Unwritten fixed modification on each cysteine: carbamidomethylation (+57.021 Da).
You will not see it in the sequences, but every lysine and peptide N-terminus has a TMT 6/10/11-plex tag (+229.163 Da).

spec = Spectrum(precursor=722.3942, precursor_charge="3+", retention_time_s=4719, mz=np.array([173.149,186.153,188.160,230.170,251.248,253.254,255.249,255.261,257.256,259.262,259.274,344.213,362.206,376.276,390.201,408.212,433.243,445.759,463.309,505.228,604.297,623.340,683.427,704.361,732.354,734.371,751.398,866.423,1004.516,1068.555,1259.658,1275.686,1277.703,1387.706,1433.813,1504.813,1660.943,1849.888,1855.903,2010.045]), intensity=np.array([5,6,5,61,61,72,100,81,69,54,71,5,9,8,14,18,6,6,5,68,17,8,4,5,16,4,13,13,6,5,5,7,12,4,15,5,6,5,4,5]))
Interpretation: CN[Deamidated]VQPIKDQCSK [0.99]
Molecular formula: C83[13C]12H160N21[15N]3O28S2
Theoretical neutral mass: 2164.1589 Da
Explained intensity: 30%
From protein: Vitellogenin (MGAL_10B083961, A0A8B6F3S5)
Species: Mytilus galloprovincialis
Precursor neutral mass: 2164.161 Da
Fragment assignments:
376.276 → y(1)
463.309 → y(2)
623.340 → y(3)
751.398 → y(4)
866.423 → y(5)
1433.813 → y(8)
1660.943 → y(10)
390.201 → b(1)
505.228 → b(2)
604.297 → b(3)
732.354 → b(4)
734.371 → y(4)-NH3
362.206 → a(1)
704.361 → a(4)
683.427 → int PIKD
230.170 → intact tag

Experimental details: Source organism: Mytilus galloprovincialis. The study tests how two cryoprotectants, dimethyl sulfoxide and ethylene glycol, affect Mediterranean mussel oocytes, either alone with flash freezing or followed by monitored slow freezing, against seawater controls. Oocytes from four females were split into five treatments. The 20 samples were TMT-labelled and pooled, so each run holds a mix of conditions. Experimental condition: material: oocytes; multiplexed conditions: seawater control, DMSO 1.5 M, ethylene glycol 1.5 M, each cryoprotectant with flash freezing or monitored slow freezing; fraction: 4. Proteolytic enzyme: trypsin. The instrument used was LTQ Orbitrap Elite.